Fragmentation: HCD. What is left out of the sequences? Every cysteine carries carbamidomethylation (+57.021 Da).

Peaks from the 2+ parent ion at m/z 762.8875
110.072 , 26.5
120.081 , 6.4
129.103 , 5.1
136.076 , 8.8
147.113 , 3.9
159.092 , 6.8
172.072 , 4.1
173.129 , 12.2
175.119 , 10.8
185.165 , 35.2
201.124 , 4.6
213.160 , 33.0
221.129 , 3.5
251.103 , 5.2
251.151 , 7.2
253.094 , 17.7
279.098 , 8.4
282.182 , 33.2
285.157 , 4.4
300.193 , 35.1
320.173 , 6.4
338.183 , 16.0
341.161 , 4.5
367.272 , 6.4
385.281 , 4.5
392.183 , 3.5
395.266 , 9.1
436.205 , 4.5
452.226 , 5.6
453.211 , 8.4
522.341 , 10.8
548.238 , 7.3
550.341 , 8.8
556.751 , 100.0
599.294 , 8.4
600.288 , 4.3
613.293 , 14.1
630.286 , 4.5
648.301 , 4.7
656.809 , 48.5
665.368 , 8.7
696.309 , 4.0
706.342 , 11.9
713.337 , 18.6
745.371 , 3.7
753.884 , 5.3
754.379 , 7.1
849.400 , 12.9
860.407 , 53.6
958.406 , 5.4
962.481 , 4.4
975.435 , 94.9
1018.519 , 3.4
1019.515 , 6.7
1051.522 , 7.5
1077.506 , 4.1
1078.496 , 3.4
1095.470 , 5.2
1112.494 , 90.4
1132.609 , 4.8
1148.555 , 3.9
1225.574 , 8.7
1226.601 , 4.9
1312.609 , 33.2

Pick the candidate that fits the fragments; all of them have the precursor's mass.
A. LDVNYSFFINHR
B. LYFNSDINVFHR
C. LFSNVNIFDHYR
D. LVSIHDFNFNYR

D
Matches (b and y ions) = 3 for A, 2 for B, 3 for C and 18 for D.

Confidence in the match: 99%
Ion assignments:
mz,ion
110.072,imm. H
120.081,imm. F
136.076,imm. Y
173.129,internal-SI-CO
175.119,y1
185.165,a2
201.124,internal-SI
213.160,b2
251.151,internal-IH
253.094,internal-HD
282.182,b3-H2O
300.193,b3
320.173,y2-H2O
338.183,y2
395.266,b4-H2O
452.226,y3
453.211,internal-SIHD
522.341,a5
548.238,y8-NH3++
550.341,b5
556.751,y8++
599.294,y4
613.293,y9++
648.301,y10-NH3++
656.809,y10++
665.368,b6
696.309,y5-NH3
706.342,y11++
713.337,y5
753.884,p-H2O++
754.379,p-NH3++
860.407,y6
958.406,y7-NH3
975.435,y7
1095.470,y8-NH3
1112.494,y8
1225.574,y9
1312.609,y10